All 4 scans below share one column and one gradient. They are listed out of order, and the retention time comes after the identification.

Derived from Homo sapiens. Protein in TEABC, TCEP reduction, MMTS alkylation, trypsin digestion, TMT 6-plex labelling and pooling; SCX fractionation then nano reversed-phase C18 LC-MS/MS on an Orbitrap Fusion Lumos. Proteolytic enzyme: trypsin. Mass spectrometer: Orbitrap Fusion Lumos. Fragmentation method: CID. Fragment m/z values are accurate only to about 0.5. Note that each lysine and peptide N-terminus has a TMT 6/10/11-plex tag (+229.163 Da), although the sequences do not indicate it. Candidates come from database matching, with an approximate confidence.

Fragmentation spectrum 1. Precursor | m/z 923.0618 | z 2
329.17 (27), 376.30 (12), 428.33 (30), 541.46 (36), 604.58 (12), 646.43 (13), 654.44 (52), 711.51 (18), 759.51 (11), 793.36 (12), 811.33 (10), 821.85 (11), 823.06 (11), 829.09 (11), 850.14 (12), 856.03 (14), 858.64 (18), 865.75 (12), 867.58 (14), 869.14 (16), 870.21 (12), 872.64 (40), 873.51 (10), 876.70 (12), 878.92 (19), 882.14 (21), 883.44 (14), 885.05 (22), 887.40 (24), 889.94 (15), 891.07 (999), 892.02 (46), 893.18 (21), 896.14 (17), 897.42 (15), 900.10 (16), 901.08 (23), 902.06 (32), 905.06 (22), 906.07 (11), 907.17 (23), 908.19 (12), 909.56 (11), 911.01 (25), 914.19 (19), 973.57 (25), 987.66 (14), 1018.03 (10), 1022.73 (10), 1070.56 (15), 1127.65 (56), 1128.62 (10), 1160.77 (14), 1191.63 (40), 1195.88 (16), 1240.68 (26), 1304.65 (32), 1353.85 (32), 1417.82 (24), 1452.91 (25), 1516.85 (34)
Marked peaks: 646.43: y6 | 872.64: y8 | 1191.63: y11 | 1304.65: y12 | 1417.82: y13 | 1516.85: y14 | 329.17: b1 | 428.33: b2 | 541.46: b3 | 654.44: b4 | 973.57: b7 | 1452.91: b12-H2O | 873.51: y8 13C
Rank 1: VVLLGM(ox)DILSALVTR
Match confidence: confident, 99%
Eluted at 53.2 min

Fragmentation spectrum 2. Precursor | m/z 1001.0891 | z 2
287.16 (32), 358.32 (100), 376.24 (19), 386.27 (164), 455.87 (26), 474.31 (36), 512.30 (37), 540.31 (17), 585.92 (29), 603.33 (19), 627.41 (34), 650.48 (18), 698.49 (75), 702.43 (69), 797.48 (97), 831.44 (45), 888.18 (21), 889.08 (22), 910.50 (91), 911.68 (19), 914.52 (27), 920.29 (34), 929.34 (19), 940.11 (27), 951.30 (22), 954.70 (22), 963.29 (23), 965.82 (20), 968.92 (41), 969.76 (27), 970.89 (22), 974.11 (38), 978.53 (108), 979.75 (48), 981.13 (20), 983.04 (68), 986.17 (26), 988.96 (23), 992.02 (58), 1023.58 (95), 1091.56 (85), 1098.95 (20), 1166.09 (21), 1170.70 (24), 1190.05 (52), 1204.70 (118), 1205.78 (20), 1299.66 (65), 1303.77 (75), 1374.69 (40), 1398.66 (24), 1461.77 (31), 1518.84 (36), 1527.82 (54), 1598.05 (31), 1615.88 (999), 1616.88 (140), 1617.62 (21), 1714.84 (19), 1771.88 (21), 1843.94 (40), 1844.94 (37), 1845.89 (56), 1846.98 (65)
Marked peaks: 474.31: y4 | 603.33: y5 | 702.43: y6 | 831.44: y7 | 978.53: y8 | 1091.56: y9 | 1204.70: y10 | 1303.77: y11 | 1374.69: y12 | 1461.77: y13 | 1518.84: y14 | 1615.88: y15 | 287.16: b1 | 386.27: b2 | 540.31: b4 | 627.41: b5 | 698.49: b6 | 797.48: b7 | 910.50: b8 | 1023.58: b9 | 1170.70: b10 | 1299.66: b11 | 1398.66: b12 | 1527.82: b13 | 358.32: a2 | 512.30: a4 | 992.02: prec-H2O^2 | 911.68: b8 13C | 1205.78: y10 13C | 1616.88: y15 13C
Rank 1: GVPGSAVLLFEVELVSR
Match confidence: confident, 99%
Eluted at 48.9 min

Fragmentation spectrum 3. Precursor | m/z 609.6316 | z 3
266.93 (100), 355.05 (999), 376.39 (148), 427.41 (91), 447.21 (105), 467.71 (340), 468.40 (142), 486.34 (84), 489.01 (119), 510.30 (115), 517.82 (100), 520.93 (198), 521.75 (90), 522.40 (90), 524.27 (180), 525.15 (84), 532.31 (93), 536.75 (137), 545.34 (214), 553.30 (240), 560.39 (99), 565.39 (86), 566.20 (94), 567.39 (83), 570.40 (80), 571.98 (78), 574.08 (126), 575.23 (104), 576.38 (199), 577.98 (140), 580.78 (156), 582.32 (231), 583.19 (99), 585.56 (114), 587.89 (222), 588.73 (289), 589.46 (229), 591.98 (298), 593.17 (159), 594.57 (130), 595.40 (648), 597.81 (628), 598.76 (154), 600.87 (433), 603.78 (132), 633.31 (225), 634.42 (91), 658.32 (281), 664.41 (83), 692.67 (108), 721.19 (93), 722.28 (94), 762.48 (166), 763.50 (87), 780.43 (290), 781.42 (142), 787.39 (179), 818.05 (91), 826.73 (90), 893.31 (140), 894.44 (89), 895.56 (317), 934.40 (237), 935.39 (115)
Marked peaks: 532.31: y4 | 633.31: y5 | 780.43: y6 | 447.21: y7^2 | 520.93: y8^2 | 545.34: b3 | 658.32: b4 | 787.39: b5 | 934.40: b6 | 467.71: b6^2 | 524.27: b7^2 | 597.81: b8^2 | 762.48: b11^2 | 634.42: y5 13C | 781.42: y6 13C | 935.39: b6 13C
Rank 1: ADEIEM(ox)IM(ox)TDLER
Match confidence: confident, 99%
Eluted at 39.4 min

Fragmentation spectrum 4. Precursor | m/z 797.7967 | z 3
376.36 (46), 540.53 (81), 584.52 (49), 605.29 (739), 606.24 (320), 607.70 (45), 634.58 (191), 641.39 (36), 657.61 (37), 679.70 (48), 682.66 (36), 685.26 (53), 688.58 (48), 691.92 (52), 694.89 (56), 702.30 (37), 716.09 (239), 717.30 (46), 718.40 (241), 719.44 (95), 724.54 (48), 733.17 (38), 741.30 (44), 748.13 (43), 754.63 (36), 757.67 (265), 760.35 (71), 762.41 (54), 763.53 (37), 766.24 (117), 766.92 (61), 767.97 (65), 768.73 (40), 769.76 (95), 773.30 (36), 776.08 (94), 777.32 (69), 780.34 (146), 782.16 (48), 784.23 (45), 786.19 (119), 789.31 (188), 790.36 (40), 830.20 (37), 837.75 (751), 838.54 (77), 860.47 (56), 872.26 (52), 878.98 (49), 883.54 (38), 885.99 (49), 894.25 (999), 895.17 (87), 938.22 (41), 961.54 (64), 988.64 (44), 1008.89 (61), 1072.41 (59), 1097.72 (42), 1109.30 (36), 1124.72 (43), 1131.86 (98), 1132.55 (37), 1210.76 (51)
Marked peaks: 605.29: y4 | 718.40: y5 | 789.31: y6 | 860.47: y7 | 961.54: y8 | 1124.72: y9 | 641.39: b4 | 754.63: b5 | 883.54: b6 | 1097.72: b8 | 1210.76: b9 | 634.58: b10^2 | 716.09: b11^2 | 766.24: b12^2 | 837.75: b14^2 | 894.25: b15^2 | 757.67: b12-H2O^2 | 606.24: y4 13C | 719.44: y5 13C | 790.36: y6 13C
Rank 1: LQGLLETLLGYTAAIPFWR
Match confidence: confident, 99%
Eluted at 57.4 min